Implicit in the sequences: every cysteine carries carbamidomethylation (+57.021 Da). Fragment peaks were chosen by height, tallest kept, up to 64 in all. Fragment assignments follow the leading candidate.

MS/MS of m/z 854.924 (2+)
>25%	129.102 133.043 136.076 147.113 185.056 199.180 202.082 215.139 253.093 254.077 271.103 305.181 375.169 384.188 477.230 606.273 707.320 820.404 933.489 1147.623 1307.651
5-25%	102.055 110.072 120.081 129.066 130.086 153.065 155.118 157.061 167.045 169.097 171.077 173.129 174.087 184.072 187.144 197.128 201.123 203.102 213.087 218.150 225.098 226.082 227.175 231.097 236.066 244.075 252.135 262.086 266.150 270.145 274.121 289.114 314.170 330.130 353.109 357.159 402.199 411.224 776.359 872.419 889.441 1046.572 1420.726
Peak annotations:
147.113 y1 +K
218.150 y2 +A
305.181 y3 +S
477.230 y5 +GD
606.273 y6 +E
707.320 y7 +T
820.404 y8 +L
933.489 y9 +I
1046.572 y10 +L
1147.623 y11 +T
1307.651 y12 +C
1420.726 y13 +L
202.082 b2 +NS
289.114 b3 +S
402.199 b4 +L
776.359 b7 +CTL
889.441 b8 +I
129.102 y1-H2O
130.086 y1-NH3
201.123 y2-NH3
184.072 b2-H2O
185.056 b2-NH3
271.103 b3-H2O
384.188 b4-H2O
872.419 b8-NH3
174.087 a2
187.144 internal-TL-CO
197.128 internal-TL-H2O
199.180 internal-LI-CO
203.102 internal-TE-CO
213.087 internal-TE-H2O
215.139 internal-TL
227.175 internal-LI
231.097 internal-TE
244.075 internal-CT-H2O
262.086 internal-CT
274.121 internal-LC
357.159 internal-LCT-H2O
375.169 internal-LCT
102.055 E immonium
133.043 C(cam) immonium
Plausible peptides:
#1 NSSLCTLILTEGDSAK - very strong, 99%
PTMs: only the fixed ones | Molecular formula: C70H121N19O28S | Calculated monoisotopic mass: 1707.8349 Da | Intensity explained: 77% | Stretches of unproven order: N1-S2, G12-D13

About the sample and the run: Species: Brugia malayi. Recorded for this sample: material: microfilariae; time: microfilariae; treatment: PNGase F deglycosylation in 18O water; extract: total tryptic peptides (no enrichment). Proteolytic enzyme: trypsin. Mass spectrometer Q Exactive, fragmentation HCD.